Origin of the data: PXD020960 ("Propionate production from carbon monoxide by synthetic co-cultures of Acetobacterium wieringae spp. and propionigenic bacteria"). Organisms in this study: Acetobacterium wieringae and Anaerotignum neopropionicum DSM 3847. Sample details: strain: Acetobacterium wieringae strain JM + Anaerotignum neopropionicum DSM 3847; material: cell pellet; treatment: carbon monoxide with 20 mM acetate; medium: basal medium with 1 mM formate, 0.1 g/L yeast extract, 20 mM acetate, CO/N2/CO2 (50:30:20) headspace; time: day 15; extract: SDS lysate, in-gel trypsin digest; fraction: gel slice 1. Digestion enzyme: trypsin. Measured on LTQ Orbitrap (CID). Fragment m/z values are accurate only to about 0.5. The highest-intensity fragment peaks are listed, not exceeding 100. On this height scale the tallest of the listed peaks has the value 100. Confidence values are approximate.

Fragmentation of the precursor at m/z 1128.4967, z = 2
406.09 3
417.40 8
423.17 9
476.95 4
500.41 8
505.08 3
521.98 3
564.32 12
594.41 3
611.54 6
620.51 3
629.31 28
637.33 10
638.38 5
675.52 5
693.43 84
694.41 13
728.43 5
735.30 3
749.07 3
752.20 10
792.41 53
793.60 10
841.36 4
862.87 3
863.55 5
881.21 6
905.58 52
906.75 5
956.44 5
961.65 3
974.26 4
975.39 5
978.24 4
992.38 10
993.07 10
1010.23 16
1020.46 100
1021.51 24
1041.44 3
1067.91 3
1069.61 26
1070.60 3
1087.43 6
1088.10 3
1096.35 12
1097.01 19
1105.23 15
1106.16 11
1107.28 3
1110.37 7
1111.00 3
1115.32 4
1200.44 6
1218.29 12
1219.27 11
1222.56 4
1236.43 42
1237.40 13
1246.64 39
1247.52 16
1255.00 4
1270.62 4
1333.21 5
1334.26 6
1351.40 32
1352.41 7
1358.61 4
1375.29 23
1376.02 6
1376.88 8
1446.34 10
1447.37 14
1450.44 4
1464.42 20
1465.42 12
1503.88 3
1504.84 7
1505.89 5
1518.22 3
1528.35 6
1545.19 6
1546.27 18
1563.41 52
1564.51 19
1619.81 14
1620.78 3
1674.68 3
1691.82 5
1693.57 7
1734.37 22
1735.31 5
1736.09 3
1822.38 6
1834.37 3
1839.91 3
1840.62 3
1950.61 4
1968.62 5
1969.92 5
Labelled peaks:
m/z 417.40: y3 +EIR
m/z 564.32: y4 +M(+15.99)
m/z 693.43: y5 +E
m/z 792.41: y6 +V
m/z 905.58: y7 +L
m/z 1020.46: y8 +D
m/z 1246.64: y10 +LL
m/z 1504.84: y12 +EE
m/z 1619.81: y13 +D
m/z 423.17: b3 +C(+57.02)DM(+15.99)
m/z 521.98: b4 +V
m/z 637.33: b5 +D
m/z 752.20: b6 +D
m/z 881.21: b7 +E
m/z 1010.23: b8 +E
m/z 1236.43: b10 +LL
m/z 1351.40: b11 +D
m/z 1464.42: b12 +L
m/z 1563.41: b13 +V
m/z 1968.62: b16 +EM(+15.99)E
m/z 1358.61: y11-NH3
m/z 992.38: b8-H2O
m/z 1105.23: b9-H2O
m/z 1218.29: b10-H2O
m/z 1446.34: b12-H2O
m/z 1674.68: b14-H2O
m/z 1950.61: b16-H2O
m/z 638.38: b5 13C
m/z 694.41: y5 13C
m/z 793.60: y6 13C
m/z 906.75: y7 13C
m/z 1021.51: y8 13C
m/z 1106.16: b9-H2O 13C
m/z 1219.27: b10-H2O 13C
m/z 1237.40: b10 13C
m/z 1247.52: y10 13C
m/z 1352.41: b11 13C
m/z 1465.42: b12 13C
m/z 1505.89: y12 13C
m/z 1564.51: b13 13C
m/z 1620.78: y13 13C
Candidate: C(+57.02)DM(+15.99)VDDEELLDLVEM(+15.99)EIR [99%]
Mods: carbamidomethylation on C1, oxidation on M3 and oxidation on M15; Elemental formula: C91H150N22O38S3; Theoretical neutral mass: 2254.9644 Da; Precursor error: +6.4 ppm; Cleavages seen: 13 of 17; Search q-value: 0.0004; Protein: Elongation factor Tu (tuf, A0A136WDQ3); Protein's organism: Anaerotignum neopropionicum; Order taken from the database: C1-M3, I17-R18